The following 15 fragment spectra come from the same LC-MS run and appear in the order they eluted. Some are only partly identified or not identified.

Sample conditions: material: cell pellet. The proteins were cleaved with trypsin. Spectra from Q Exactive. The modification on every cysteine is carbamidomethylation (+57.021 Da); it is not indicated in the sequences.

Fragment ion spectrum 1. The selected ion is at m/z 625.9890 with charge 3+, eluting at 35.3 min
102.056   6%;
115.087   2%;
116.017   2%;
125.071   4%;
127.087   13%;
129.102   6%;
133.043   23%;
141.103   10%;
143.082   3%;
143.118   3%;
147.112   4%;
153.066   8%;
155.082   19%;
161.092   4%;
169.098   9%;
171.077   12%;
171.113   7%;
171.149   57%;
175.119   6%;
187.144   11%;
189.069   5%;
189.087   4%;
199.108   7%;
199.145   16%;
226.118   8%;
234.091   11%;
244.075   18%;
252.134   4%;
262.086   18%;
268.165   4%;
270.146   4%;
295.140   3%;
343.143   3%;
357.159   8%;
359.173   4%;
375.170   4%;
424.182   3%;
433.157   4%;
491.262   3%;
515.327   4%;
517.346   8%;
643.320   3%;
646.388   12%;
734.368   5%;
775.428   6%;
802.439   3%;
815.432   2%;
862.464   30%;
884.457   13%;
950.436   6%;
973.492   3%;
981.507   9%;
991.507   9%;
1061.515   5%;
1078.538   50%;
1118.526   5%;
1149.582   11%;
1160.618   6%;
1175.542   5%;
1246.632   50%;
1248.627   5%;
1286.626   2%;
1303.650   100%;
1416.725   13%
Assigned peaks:
imm. E 102.056
GP-CO internal 127.087
y1-H2O 129.102
imm. C(cam) 133.043
PA-CO internal 141.103
IG-CO internal 143.118
y1 147.112
GP internal 155.082
PA internal 169.098
IG internal 171.113
a2 171.149
b2 199.145
GPA internal 226.118
CT-CO internal 234.091
CT-H2O internal 244.075
CT internal 262.086
IGP internal 268.165
CTI-H2O internal 357.159
b3 359.173
CTI internal 375.170
SESE internal 433.157
y4 517.346
y12-H2O^2+ 643.320
y5 646.388
y6 775.428
y7 862.464
y8-H2O 973.492
y8 991.507
y9-NH3 1061.515
y9 1078.538
y10 1149.582
y11 1246.632
y12-NH3 1286.626
y12 1303.650
y13 1416.725
ID: VVCTIGPASESEETLRK
How sure: confident, 99%
Other possibilities: none in contention
Chemical formula: C78H134N22O29S

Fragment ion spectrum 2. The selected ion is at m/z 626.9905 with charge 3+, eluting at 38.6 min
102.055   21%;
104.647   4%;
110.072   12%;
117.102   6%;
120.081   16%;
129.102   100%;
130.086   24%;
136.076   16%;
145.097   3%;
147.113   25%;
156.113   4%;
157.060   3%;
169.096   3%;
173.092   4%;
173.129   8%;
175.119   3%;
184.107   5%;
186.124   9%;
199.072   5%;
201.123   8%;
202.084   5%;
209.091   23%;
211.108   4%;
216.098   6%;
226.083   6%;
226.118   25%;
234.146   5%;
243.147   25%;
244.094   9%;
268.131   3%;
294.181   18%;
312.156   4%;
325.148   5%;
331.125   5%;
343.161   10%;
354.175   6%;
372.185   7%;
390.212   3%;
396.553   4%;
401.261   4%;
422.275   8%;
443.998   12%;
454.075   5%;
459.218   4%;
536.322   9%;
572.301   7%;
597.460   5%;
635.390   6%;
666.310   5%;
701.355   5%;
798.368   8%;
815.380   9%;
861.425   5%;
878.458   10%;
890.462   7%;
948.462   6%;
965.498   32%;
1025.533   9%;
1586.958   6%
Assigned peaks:
imm. E 102.055
imm. F 120.081
y1-H2O 129.102
y1-NH3 130.086
y1 147.113
SI-CO internal 173.129
SI internal 201.123
EN-CO internal 216.098
EN-H2O internal 226.083
b2-NH3 226.118
b2 243.147
EN internal 244.094
y2 294.181
ENV-H2O internal 325.148
SNE internal 331.125
ENV internal 343.161
b3-H2O 354.175
b3 372.185
NKF internal 390.212
y3 422.275
b4 459.218
y4 536.322
b5 572.301
y5 635.390
b6 701.355
b7-NH3 798.368
b7 815.380
y7 878.458
y8-NH3 948.462
y8 965.498
ID: NKESIENVSNEVNKFK
How sure: confident, 99%
Other possibilities: none in contention
Chemical formula: C80H131N23O29

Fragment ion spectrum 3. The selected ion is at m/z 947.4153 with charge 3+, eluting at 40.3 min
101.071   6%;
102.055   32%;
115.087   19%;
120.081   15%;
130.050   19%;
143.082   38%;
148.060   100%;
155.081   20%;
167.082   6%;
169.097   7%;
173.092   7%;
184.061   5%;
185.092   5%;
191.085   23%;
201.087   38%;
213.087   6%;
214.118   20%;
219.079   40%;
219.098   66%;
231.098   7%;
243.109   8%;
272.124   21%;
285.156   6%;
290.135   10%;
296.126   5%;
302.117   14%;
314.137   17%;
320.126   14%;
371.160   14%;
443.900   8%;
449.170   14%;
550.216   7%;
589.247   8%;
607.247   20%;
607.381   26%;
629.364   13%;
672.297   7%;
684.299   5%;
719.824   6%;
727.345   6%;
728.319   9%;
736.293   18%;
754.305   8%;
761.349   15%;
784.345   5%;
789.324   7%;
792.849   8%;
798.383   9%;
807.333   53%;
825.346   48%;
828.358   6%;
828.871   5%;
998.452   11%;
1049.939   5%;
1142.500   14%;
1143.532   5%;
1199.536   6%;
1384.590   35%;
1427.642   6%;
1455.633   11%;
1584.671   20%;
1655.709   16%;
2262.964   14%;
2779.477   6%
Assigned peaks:
imm. Q 101.071
imm. E 102.055
AA-CO internal 115.087
imm. F 120.081
y1-H2O 130.050
AA internal 143.082
y1 148.060
b2-CH4SO 155.081
PS-H2O internal 167.082
AP internal 169.097
AT internal 173.092
PS internal 185.092
a2 191.085
y2-H2O 201.087
TE-H2O internal 213.087
AAA internal 214.118
b2 219.079
y2 219.098
TE internal 231.098
QGG internal 243.109
y3-H2O 272.124
AAAA internal 285.156
y3 290.135
PSE-H2O internal 296.126
b3-H2O 302.117
PSE internal 314.137
b3 320.126
b4 449.170
b5 550.216
b7-H2O 736.293
b7 754.305
b8-CH4SO 761.349
b8-H2O 807.333
b8 825.346
b23-NH3 2262.964
ID: M[+15.9949]ATETGFAPSEGSEAAREQGGQAEAAAAE
How sure: probable, 90%
Other possibilities: none in contention
Chemical formula: C114H178N34O49S

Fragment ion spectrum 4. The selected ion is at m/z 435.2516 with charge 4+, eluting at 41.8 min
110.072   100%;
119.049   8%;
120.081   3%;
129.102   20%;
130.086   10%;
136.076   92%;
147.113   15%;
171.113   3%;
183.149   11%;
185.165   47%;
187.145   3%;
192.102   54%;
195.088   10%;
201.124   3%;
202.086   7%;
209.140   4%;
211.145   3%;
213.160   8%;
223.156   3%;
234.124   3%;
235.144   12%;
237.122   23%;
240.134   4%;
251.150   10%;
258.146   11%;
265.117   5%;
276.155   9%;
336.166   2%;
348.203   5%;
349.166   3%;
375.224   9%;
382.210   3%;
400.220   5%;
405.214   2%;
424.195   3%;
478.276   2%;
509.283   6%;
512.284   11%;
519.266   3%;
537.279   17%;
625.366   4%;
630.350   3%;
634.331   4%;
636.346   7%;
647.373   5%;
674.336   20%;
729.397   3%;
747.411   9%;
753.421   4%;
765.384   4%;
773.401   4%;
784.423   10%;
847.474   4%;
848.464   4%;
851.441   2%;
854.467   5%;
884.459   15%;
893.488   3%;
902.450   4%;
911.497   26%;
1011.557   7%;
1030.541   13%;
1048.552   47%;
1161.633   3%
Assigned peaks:
imm. H 110.072
y1-H2O 129.102
y1-NH3 130.086
y1 147.113
b4-NH3^2+ 192.102
y2-NH3 201.124
b4-H2O 382.210
b4 400.220
y7-NH3 630.350
y7 647.373
y11 1011.557
ID: GDKVITIGGIHGVVSSAK
How sure: probable, 90%
Other possibilities: none in contention
Chemical formula: C76H132N22O24
Likely co-fragmented peptide: IVYTPLHGTGALHVEK, 4+, precursor 434.49. Ions: b2 213.160, y2 276.155, y3 375.224, y4 512.284, y5 625.366, y7 753.421, y9 911.497, y10 1048.552, y11 1161.633

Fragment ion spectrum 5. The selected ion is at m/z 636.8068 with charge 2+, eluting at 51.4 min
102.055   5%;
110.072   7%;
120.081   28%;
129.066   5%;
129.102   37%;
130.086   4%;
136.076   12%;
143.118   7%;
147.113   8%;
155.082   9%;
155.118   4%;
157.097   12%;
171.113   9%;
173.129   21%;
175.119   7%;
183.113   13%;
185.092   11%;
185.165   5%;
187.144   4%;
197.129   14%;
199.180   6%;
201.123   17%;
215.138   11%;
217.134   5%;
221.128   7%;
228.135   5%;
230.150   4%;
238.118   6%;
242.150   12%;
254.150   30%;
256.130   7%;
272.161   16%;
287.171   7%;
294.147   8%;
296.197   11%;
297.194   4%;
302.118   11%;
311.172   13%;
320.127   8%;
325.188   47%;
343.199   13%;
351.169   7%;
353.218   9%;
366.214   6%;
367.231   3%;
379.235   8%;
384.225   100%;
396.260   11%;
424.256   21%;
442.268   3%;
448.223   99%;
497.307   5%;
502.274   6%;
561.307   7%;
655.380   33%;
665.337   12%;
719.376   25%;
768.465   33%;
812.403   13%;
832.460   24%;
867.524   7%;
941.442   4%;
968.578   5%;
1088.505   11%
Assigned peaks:
imm. E 102.055
imm. F 120.081
imm. Y 136.076
a2 157.097
y1 175.119
b2 185.092
y5 502.274
y6 665.337
y7 812.403
y8 941.442
y9 1088.505
ID: SPFEFYAAQGR
How sure: probable, 90%
Other possibilities: none in contention
Chemical formula: C59H81N15O17
Likely co-fragmented peptide: AGLTVIGTLPGM[+15.9949]K, 2+, precursor 637.36. Ions: b2 129.066, y1 147.113, b3 242.150, y2 294.147, b4 343.199, y3 351.169, b5 442.268, y4 448.223, y5 561.307, y7 719.376, y8 832.460

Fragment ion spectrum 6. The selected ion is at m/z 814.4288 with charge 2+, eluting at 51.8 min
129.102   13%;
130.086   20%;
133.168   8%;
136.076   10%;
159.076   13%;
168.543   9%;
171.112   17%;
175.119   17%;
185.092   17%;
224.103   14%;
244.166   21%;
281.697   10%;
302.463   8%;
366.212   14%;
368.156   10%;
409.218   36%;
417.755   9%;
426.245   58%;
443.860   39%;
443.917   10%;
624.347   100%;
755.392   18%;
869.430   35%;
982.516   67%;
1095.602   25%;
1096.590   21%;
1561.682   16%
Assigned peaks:
TG internal 159.076
y1 175.119
b2-H2O 185.092
y4-NH3 409.218
y4 426.245
y6 624.347
y7 755.392
y8 869.430
y9 982.516
y10 1095.602
ID: TTTGTALLNMPTPPGR
How sure: probable, 90%
Other possibilities: none in contention
Chemical formula: C69H118N20O23S

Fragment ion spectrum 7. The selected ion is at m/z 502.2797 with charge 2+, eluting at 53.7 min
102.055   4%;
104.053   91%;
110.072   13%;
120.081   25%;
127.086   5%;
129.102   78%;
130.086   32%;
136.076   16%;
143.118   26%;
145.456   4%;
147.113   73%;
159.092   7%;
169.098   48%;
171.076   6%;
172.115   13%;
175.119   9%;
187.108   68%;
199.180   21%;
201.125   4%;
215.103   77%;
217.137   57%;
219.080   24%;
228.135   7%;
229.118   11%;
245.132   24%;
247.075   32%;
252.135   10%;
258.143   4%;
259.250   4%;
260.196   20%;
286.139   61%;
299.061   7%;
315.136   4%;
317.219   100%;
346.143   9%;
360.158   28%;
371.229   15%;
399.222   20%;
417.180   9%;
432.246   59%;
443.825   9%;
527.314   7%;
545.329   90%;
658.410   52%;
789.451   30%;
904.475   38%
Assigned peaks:
imm. M 104.053
y1-H2O 129.102
y1-NH3 130.086
y1 147.113
a2 187.108
ID-CO internal 201.125
b2 215.103
MI-CO internal 217.137
DM-CO internal 219.080
ID internal 229.118
MI internal 245.132
DM internal 247.075
y2 260.196
IDG internal 286.139
y3 317.219
b3 346.143
DMI internal 360.158
IIDG internal 399.222
y4 432.246
y5-H2O 527.314
y5 545.329
y6 658.410
y7 789.451
y8 904.475
ID: VDMIIDGLK
How sure: confident, 99%
Other possibilities: none in contention
Chemical formula: C44H78N10O14S

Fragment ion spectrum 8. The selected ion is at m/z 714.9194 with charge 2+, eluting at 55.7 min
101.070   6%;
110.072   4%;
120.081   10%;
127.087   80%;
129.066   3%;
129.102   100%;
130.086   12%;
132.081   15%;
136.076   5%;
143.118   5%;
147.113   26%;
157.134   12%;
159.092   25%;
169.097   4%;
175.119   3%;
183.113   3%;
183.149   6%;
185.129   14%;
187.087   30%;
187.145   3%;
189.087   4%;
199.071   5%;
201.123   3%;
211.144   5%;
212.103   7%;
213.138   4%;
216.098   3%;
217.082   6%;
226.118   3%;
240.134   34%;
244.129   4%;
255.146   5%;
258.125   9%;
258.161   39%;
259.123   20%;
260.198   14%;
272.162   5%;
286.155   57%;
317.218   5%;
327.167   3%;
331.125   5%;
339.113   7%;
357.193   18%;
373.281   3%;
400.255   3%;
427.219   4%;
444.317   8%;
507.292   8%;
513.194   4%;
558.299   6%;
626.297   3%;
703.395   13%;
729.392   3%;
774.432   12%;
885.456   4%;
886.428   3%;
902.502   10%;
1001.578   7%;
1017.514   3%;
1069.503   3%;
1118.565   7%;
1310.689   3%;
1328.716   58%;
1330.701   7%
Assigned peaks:
y1-H2O 129.102
y1-NH3 130.086
y1 147.113
b2-H2O 226.118
b2 244.129
y2 260.198
y3 317.218
y9 902.502
y10 1001.578
ID: KDAIVNMGGLIGIK
How sure: probable, 90%
Other possibilities: none in contention
Chemical formula: C63H113N17O18S
Likely co-fragmented peptide: VWALSEKPLTDQAGSDALIK, 3+, precursor 714.72. Ions: b2 286.155, b3 357.193, y3 373.281, y4 444.317, y7 703.395, y8 774.432, y10 1017.514, y11 1118.565

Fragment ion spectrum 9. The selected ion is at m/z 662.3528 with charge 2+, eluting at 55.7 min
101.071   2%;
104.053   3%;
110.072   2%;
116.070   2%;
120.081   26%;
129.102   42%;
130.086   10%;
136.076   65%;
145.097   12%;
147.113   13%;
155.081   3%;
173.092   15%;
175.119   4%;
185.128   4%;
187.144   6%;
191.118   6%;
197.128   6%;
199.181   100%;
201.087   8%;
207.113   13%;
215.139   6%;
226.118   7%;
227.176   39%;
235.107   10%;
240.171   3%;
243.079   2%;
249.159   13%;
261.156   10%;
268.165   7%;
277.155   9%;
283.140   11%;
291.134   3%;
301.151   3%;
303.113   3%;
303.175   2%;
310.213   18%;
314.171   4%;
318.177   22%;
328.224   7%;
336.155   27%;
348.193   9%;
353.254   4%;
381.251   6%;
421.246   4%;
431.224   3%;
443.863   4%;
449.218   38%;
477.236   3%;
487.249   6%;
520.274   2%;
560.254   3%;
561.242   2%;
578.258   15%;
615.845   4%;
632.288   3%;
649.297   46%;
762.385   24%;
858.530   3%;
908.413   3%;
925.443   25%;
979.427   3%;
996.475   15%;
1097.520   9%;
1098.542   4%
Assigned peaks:
imm. M 104.053
y1-H2O 129.102
y1-NH3 130.086
imm. Y 136.076
TA-CO internal 145.097
y1 147.113
TA-H2O internal 155.081
TA internal 173.092
IA internal 185.128
LT-CO internal 187.144
LT-H2O internal 197.128
a2 199.181
AE internal 201.087
AY-CO internal 207.113
LT internal 215.139
b2 227.176
AY internal 235.107
YI-CO internal 249.159
y2 261.156
YI internal 277.155
y3-NH3 301.151
MGN internal 303.113
b3-H2O 310.213
IAE internal 314.171
y3 318.177
b3 328.224
TAY internal 336.155
AYI internal 348.193
b4-H2O 381.251
y4 449.218
YIAE internal 477.236
y5-H2O 560.254
y5 578.258
y6 649.297
y7 762.385
y8-NH3 908.413
y8 925.443
y9 996.475
y10 1097.520
ID: LLTAYIAEMGNK
How sure: confident, 99%
Other possibilities: none in contention
Chemical formula: C59H98N14O18S

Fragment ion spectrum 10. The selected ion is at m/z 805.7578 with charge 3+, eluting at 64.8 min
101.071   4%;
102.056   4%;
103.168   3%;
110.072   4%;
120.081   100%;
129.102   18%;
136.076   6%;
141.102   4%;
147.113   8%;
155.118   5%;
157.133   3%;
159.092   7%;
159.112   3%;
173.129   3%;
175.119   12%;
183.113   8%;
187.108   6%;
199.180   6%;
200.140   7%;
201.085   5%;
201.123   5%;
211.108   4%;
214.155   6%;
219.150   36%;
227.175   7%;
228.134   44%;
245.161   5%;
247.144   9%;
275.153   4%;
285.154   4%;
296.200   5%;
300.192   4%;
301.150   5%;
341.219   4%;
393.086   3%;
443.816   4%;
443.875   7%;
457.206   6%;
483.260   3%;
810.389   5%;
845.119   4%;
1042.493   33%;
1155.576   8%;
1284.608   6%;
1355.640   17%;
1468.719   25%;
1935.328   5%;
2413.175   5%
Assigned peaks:
imm. E 102.056
imm. H 110.072
imm. F 120.081
SV-CO internal 159.112
SI-CO internal 173.129
y1 175.119
SI-H2O internal 183.113
SV internal 187.108
LI-CO internal 199.180
AE internal 201.085
SI internal 201.123
a2 219.150
LI internal 227.175
b2 247.144
SVL internal 300.192
NSV internal 301.150
y7-NH3 810.389
y10 1042.493
y11 1155.576
y12 1284.608
y13 1355.640
y14 1468.719
ID: VFSSNSVLIIAEIGTGHEGSIER
How sure: probable, 90%
Other possibilities: none in contention
Chemical formula: C105H171N29O36

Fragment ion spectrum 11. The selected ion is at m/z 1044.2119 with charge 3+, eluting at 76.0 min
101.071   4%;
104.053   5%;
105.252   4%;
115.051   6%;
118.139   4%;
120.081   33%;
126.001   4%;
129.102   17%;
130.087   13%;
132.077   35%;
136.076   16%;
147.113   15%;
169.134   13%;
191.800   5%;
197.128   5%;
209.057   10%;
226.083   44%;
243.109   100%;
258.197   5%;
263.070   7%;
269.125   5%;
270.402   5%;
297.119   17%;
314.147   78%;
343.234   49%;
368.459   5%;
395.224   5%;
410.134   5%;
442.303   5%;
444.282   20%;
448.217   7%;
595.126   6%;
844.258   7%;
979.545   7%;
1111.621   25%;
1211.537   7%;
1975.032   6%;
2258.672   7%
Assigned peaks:
imm. Q 101.071
imm. M 104.053
imm. F 120.081
y1-H2O 129.102
y1-NH3 130.087
imm. Y 136.076
y1 147.113
VP-CO internal 169.134
VP internal 197.128
b2-NH3 226.083
b2 243.109
M[+15.9949]D internal 263.070
b3-NH3 297.119
b3 314.147
y3 343.234
y4 442.303
FGKD internal 448.217
ID: NQALVFM[+15.9949]DTYIFGKDFLPTTIQEVPVK
How sure: possible, 60%
Other possibilities: none in contention

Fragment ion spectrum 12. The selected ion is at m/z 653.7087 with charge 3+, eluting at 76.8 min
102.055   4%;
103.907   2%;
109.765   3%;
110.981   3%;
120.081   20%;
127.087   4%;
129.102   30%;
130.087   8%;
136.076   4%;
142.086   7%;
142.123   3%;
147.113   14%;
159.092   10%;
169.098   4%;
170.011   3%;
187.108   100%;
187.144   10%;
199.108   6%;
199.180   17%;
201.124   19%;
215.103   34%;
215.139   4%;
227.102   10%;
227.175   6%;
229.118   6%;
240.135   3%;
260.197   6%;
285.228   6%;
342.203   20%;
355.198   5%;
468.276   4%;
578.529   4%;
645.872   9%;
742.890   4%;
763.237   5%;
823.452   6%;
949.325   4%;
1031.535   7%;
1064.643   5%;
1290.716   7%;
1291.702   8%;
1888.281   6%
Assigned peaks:
imm. E 102.055
imm. F 120.081
y1-H2O 129.102
y1-NH3 130.087
y1 147.113
a2 187.108
y3^2+ 187.144
PE-CO internal 199.108
LI-CO internal 199.180
IS internal 201.124
b2 215.103
PE internal 227.102
LI internal 227.175
ID internal 229.118
y2 260.197
LID internal 342.203
PEK internal 355.198
y11^2+ 645.872
y7 823.452
y9 1064.643
y11 1290.716
ID: DVLIDIPEKISFESLLK
How sure: probable, 90%
Other possibilities: none in contention
Chemical formula: C91H151N19O28

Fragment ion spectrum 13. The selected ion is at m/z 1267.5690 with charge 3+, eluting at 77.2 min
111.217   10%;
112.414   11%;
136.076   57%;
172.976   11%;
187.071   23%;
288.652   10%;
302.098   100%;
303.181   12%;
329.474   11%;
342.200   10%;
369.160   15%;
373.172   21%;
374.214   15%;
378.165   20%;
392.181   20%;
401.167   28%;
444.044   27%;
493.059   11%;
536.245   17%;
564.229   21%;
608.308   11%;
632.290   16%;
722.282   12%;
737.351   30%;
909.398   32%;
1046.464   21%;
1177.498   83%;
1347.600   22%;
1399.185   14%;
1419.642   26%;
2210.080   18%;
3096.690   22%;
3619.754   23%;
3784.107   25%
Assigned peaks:
imm. Y 136.076
b2 187.071
b3 302.098
y3 303.181
IDL internal 342.200
a4 373.172
y4 374.214
DVY internal 378.165
YID internal 392.181
b4 401.167
b5 564.229
y6 608.308
y7 737.351
y9 909.398
y10 1046.464
y11 1177.498
y13 1347.600
ID: GEDVYIDLLTDSGTNAMSADQWAGIMHGDEAYAGAR
How sure: probable, 90%
Other possibilities: none in contention
Chemical formula: C161H242N44O59S2

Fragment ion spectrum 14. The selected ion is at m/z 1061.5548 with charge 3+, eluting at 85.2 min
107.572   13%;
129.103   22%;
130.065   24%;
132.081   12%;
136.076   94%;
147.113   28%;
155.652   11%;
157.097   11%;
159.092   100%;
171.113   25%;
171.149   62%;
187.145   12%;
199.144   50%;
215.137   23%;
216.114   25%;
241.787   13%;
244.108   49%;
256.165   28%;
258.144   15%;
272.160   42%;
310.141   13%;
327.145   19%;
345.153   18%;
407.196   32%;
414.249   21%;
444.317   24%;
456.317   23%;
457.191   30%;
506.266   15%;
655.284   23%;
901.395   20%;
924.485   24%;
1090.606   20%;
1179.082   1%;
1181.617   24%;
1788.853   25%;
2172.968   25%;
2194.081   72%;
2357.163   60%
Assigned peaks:
y1-H2O 129.103
imm. Y 136.076
y1 147.113
VG internal 157.097
imm. W 159.092
LG internal 171.113
a2 171.149
TL-CO internal 187.145
b2 199.144
TL internal 215.137
GW-CO internal 216.114
GW internal 244.108
b3 256.165
y2-H2O 258.144
TLG internal 272.160
GWT-H2O internal 327.145
GWT internal 345.153
y3 407.196
PTEE internal 457.191
y4 506.266
y8 924.485
y21^2+ 1179.082
y10 1181.617
y20 2194.081
y21 2357.163
ID: VVGWTLGIYPTEETAAEALKEGTLFVMEK
How sure: probable, 90%
Other possibilities: none in contention
Chemical formula: C146H228N32O45S

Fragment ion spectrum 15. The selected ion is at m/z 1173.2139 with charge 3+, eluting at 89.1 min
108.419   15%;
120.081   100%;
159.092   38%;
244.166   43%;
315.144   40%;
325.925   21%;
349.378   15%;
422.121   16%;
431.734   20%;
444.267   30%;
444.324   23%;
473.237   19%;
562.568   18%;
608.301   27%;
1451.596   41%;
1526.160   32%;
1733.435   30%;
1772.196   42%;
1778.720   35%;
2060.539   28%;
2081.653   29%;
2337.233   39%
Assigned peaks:
imm. F 120.081
imm. W 159.092
y2 244.166
b3 315.144
y5 608.301
b13 1451.596
ID: AGWVGDYQDPNTFLELFITDGGNNDGLYSNPK
How sure: possible, 60%
Other possibilities: none in contention